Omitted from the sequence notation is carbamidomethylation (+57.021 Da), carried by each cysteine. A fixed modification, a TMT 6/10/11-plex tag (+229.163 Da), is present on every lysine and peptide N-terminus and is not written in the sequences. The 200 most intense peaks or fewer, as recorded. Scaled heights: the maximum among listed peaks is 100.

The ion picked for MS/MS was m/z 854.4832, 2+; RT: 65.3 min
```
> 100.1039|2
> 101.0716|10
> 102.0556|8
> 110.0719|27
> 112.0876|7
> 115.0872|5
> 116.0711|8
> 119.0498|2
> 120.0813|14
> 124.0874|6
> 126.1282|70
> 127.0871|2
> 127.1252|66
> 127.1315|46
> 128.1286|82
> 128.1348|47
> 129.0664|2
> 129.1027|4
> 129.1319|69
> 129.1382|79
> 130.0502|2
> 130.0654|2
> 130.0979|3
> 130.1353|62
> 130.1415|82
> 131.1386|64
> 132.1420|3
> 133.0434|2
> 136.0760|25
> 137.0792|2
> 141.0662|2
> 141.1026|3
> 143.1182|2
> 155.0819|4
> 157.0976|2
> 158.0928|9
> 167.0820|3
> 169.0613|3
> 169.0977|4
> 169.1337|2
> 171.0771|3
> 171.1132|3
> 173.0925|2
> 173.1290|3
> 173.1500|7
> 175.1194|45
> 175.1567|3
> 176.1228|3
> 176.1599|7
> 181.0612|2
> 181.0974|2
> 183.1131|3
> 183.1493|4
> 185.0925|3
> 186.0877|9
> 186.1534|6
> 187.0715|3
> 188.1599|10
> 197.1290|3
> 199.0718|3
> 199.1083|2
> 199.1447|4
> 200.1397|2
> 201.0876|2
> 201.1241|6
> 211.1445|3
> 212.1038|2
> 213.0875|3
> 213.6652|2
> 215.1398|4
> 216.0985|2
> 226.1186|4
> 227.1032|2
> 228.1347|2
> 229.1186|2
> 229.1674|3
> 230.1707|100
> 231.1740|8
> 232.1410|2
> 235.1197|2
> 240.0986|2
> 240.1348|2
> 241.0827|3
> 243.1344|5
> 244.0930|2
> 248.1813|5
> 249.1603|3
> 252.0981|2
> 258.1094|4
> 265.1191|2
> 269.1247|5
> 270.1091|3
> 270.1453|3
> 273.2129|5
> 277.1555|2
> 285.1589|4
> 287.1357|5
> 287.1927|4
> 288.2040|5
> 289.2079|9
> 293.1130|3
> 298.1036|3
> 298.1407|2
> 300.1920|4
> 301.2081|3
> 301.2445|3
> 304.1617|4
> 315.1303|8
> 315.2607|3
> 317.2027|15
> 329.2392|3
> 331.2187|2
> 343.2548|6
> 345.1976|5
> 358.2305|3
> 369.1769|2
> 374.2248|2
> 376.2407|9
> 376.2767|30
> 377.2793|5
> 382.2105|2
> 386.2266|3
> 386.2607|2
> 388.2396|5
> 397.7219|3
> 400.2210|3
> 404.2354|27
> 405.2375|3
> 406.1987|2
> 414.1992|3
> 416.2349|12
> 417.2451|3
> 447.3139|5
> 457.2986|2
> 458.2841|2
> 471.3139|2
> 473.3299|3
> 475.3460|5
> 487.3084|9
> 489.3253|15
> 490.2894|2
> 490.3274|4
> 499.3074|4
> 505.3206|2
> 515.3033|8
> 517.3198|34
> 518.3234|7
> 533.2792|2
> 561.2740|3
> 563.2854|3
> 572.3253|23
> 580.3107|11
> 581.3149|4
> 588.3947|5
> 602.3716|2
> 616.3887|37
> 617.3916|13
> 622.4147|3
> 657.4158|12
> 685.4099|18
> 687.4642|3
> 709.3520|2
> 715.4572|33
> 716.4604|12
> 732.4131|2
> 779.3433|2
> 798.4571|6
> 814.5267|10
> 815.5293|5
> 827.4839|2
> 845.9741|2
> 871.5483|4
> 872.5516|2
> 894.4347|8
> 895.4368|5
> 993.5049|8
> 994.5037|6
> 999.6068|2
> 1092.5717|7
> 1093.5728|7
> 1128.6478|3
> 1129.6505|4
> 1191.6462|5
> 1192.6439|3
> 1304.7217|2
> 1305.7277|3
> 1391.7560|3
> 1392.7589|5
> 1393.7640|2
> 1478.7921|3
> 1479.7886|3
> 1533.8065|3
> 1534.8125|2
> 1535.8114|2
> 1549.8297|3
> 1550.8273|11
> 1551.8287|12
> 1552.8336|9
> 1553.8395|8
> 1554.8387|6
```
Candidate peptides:
1) SSLVVVGQEYLER, very strong, 99%
Modified residues: only the fixed ones; Matched intensity: 69%; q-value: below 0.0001; Source protein: Malonate--CoA ligase ACSF3, mitochondrial (Acsf3, Q3URE1); Observed mass: 1706.952 Da; Order taken from the database: none
Fragment matches: 175.1194 y1, 304.1617 y2, 417.2451 y3, 580.3107 y4, 709.3520 y5, 894.4347 y7, 993.5049 y8, 1092.5717 y9, 1191.6462 y10, 1304.7217 y11, 1391.7560 y12, 317.2027 b1, 404.2354 b2, 517.3198 b3, 616.3887 b4, 715.4572 b5, 814.5267 b6, 871.5483 b7, 999.6068 b8, 1128.6478 b9, 158.0928 y1-17, 287.1357 y2-17, 400.2210 y3-17, 563.2854 y4-17, 386.2266 b2-18, 499.3074 b3-18, 289.2079 a1, 376.2407 a2, 489.3253 a3, 588.3947 a4, 687.4642 a5, 845.9741 prec-17^2, 285.1589 int. VGQ, 300.1920 int. SLV, 315.1303 int. GQE, 406.1987 int. EYL, 414.1992 int. VGQE, 101.0716 immonium Q, 102.0556 immonium E, 112.0876 immonium R-17, 136.0760 immonium Y, 230.1707 tag ion, 126.1282 reporter ion, 127.1252 reporter ion, 127.1315 reporter ion, 128.1286 reporter ion, 128.1348 reporter ion, 129.1319 reporter ion, 129.1382 reporter ion, 130.1353 reporter ion, 130.1415 reporter ion, 131.1386 reporter ion, 132.1420 reporter ion 13C, 137.0792 immonium Y 13C, 176.1228 y1 13C, 231.1740 tag ion 13C, 405.2375 b2 13C, 490.3274 a3 13C, 518.3234 b3 13C, 581.3149 y4 13C, 617.3916 b4 13C, 716.4604 b5 13C, 815.5293 b6 13C, 872.5516 b7 13C, 895.4368 y7 13C, 994.5037 y8 13C, 1093.5728 y9 13C, 1129.6505 b9 13C, 1192.6439 y10 13C, 1305.7277 y11 13C

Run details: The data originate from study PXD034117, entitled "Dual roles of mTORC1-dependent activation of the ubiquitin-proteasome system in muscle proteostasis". Source organism: Mus musculus. Sample conditions: material: skeletal muscle. Proteins were digested with trypsin. MS/MS acquired on Q Exactive HF.